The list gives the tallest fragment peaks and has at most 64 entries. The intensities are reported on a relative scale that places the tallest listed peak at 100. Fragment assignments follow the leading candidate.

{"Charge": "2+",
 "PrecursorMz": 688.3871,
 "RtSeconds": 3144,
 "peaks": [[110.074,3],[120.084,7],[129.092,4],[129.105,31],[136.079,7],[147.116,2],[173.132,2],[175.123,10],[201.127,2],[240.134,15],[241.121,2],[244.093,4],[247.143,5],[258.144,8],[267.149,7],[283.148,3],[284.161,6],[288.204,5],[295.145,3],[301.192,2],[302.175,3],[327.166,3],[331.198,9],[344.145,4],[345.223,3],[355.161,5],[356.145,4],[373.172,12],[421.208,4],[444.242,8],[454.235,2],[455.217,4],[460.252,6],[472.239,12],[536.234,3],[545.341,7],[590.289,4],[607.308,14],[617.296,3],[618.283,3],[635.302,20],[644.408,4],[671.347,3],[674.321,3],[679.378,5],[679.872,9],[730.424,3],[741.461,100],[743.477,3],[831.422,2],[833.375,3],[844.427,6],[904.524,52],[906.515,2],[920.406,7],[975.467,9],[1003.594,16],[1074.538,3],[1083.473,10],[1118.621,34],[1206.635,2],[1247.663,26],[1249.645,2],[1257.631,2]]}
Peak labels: 288.204 (y(2)), 545.341 (y(5)), 644.408 (y(6)), 741.461 (y(7)), 904.524 (y(8)), 1003.594 (y(9)), 1118.621 (y(10)), 1247.663 (y(11)), 258.144 (b(2)), 373.172 (b(3)), 472.239 (b(4)), 635.302 (b(5)), 831.422 (b(7)), 240.134 (b(2)-H2O), 355.161 (b(3)-H2O), 356.145 (b(3)-NH3), 455.217 (b(4)-NH3), 617.296 (b(5)-H2O), 618.283 (b(5)-NH3), 444.242 (a(4)), 607.308 (a(5)), 679.378 (prec-H2O++), 679.872 (prec-NH3++), 344.145 (int(EDV))
Interpretation: KEDVYPVGTVLR [0.99]
Modified residues: none
Formula: C62H102N16O19
Calculated monoisotopic mass: 1374.7507 Da
Error: +6.5 ppm
Intensity explained: 66%
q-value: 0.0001
Protein: C4b-binding protein alpha chain (C4bpa, Q63514)
Location: 282-293
Organism: Rattus norvegicus
Measured neutral mass: 1374.760 Da
Residues the ladder does not order: G8-V10, L11-R12

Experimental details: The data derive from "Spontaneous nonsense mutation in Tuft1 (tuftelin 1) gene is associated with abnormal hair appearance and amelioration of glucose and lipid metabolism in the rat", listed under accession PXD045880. The sample was sourced from Rattus norvegicus. Experimental condition: strain: BXH6 recombinant inbred; material: liver; genotype: wild type. The protease here was trypsin. Instrument and fragmentation method: Orbitrap Exploris 480, HCD.